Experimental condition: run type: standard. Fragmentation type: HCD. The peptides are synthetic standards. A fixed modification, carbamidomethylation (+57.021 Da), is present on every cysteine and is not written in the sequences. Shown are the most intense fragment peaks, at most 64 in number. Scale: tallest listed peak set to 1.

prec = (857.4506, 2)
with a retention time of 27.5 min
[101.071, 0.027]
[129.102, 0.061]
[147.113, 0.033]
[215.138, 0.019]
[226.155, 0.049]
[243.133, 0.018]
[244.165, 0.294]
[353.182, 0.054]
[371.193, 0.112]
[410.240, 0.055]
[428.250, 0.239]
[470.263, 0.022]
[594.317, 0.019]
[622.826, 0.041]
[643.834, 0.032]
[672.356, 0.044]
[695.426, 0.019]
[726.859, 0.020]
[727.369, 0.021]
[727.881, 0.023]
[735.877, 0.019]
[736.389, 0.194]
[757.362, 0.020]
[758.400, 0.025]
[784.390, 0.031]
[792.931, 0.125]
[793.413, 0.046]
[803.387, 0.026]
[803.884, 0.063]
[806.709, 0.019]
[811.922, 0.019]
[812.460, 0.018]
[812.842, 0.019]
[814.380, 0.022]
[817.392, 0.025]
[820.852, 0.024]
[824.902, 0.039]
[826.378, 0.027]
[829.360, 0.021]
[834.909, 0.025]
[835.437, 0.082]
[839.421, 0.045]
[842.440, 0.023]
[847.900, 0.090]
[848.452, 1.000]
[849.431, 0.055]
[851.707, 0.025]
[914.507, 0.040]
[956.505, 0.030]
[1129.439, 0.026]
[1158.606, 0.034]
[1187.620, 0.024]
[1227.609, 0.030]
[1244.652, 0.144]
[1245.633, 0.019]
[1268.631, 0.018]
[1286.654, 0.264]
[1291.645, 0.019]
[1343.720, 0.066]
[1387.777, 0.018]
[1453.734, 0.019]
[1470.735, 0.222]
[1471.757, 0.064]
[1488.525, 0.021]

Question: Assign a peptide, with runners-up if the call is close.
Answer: ELQVGCIRTTQPSPK
Chance of being right: 99%
Close rivals: nothing close

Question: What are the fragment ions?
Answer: immonium Q at 101.071, y1-H2O+ at 129.102, y1+ at 147.113, a2+ at 215.138, y2-H2O+ at 226.155, b2+ at 243.133, y2+ at 244.165, b3-H2O+ at 353.182, b3+ at 371.193, y4-H2O+ at 410.240, y4+ at 428.250, b4+ at 470.263, y10++ at 594.317, y11++ at 622.826, b11++ at 643.834, y12++ at 672.356, b13-H2O++ at 726.859, b13-NH3++ at 727.369, y13-NH3++ at 727.881, b13++ at 735.877, y13++ at 736.389, y7+ at 758.400, b14++ at 784.390, y14++ at 792.931, prec-H2O++ at 848.452, y8+ at 914.507, b8+ at 956.505, b10+ at 1158.606, y10+ at 1187.620, y11-NH3+ at 1227.609, y11+ at 1244.652, b11-H2O+ at 1268.631, b11+ at 1286.654, y12+ at 1343.720, b13-NH3+ at 1453.734, b13+ at 1470.735, y13+ at 1471.757

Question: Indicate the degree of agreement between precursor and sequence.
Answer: With a calculated m/z of 857.4513, the error comes to -0.8 ppm.

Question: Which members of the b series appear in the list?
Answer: b2, b3, b4, b8, b10, b11, b13 and b14.